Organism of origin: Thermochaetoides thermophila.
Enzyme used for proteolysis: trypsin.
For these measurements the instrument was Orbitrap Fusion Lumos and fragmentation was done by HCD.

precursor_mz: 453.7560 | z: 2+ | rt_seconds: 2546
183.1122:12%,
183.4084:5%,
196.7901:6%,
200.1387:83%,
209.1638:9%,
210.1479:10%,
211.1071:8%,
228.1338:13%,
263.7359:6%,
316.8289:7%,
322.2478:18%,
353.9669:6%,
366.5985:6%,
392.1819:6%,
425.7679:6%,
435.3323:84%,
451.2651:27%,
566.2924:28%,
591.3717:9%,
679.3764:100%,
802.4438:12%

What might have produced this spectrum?
NILDYIR
Reliability: strong
Other possibilities: none found

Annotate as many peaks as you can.
a2 200.14, b2-NH3 211.11, b2 228.13, internal LDY 392.18, y3 451.27, y4 566.29, y5 679.38